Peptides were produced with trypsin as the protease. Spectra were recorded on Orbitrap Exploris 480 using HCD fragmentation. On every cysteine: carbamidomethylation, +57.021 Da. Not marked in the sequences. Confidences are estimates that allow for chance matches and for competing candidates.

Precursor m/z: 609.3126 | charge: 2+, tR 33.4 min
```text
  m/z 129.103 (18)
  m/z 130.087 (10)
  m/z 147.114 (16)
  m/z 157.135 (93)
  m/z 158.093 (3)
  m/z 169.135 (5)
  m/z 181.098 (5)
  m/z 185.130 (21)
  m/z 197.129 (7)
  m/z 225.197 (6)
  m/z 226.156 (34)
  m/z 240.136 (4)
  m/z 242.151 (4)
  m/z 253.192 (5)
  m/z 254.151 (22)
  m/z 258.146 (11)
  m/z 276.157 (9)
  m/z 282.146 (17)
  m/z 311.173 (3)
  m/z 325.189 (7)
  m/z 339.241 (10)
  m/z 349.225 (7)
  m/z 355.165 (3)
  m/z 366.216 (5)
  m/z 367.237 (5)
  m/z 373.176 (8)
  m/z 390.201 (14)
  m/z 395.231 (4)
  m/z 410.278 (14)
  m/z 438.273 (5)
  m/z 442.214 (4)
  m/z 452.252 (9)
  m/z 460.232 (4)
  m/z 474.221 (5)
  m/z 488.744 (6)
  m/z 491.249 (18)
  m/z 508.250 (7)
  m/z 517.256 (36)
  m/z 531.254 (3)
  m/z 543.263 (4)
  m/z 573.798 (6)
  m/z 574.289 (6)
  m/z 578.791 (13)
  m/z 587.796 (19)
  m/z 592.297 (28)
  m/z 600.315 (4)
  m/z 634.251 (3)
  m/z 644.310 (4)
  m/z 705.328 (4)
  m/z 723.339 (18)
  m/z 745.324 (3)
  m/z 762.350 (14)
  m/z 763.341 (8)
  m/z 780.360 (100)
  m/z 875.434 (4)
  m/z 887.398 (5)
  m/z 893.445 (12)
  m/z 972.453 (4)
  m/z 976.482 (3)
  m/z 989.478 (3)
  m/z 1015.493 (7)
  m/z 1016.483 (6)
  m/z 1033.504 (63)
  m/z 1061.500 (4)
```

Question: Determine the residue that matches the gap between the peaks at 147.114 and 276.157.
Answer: That is a gap of 129.043, so it matches glutamate (E) (residue mass 129.043).

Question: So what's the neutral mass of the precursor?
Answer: Neutral mass = 2 × (m/z − 1.00728) = 1216.611 Da.

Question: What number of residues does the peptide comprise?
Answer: 12 amino acid residues.

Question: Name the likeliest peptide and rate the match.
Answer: ALGT[Dehydrated]LGMTTNEK
Confidence: 90%

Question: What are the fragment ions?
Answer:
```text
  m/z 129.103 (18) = y1-H2O
  m/z 130.087 (10) = y1-NH3
  m/z 147.114 (16) = y1
  m/z 157.135 (93) = a2
  m/z 158.093 (3) = none
  m/z 169.135 (5) = T[Dehydrated]L-CO internal
  m/z 181.098 (5) = none
  m/z 185.130 (21) = b2
  m/z 197.129 (7) = T[Dehydrated]L internal
  m/z 225.197 (6) = none
  m/z 226.156 (34) = none
  m/z 240.136 (4) = none
  m/z 242.151 (4) = b3
  m/z 253.192 (5) = none
  m/z 254.151 (22) = LGT[Dehydrated] internal
  m/z 258.146 (11) = y2-H2O
  m/z 276.157 (9) = y2
  m/z 282.146 (17) = none
  m/z 311.173 (3) = GT[Dehydrated]LG internal
  m/z 325.189 (7) = b4
  m/z 339.241 (10) = none
  m/z 349.225 (7) = none
  m/z 355.165 (3) = none
  m/z 366.216 (5) = none
  m/z 367.237 (5) = LGT[Dehydrated]L internal
  m/z 373.176 (8) = y3-NH3
  m/z 390.201 (14) = y3
  m/z 395.231 (4) = none
  m/z 410.278 (14) = a5
  m/z 438.273 (5) = b5
  m/z 442.214 (4) = none
  m/z 452.252 (9) = none
  m/z 460.232 (4) = none
  m/z 474.221 (5) = y4-NH3
  m/z 488.744 (6) = y9++
  m/z 491.249 (18) = y4
  m/z 508.250 (7) = y10-H2O++
  m/z 517.256 (36) = y10++
  m/z 531.254 (3) = none
  m/z 543.263 (4) = none
  m/z 573.798 (6) = y11++
  m/z 574.289 (6) = y5-H2O
  m/z 578.791 (13) = none
  m/z 587.796 (19) = none
  m/z 592.297 (28) = y5
  m/z 600.315 (4) = precursor-H2O++
  m/z 634.251 (3) = none
  m/z 644.310 (4) = none
  m/z 705.328 (4) = y6-H2O
  m/z 723.339 (18) = y6
  m/z 745.324 (3) = none
  m/z 762.350 (14) = y7-H2O
  m/z 763.341 (8) = y7-NH3
  m/z 780.360 (100) = y7
  m/z 875.434 (4) = y8-H2O
  m/z 887.398 (5) = none
  m/z 893.445 (12) = y8
  m/z 972.453 (4) = none
  m/z 976.482 (3) = y9
  m/z 989.478 (3) = none
  m/z 1015.493 (7) = y10-H2O
  m/z 1016.483 (6) = y10-NH3
  m/z 1033.504 (63) = y10
  m/z 1061.500 (4) = none
```

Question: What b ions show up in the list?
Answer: b2, b3, b4 and b5.

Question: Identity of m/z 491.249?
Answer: At m/z 491.249: y4, corresponding to the last 4 residues (TNEK), charge 1+.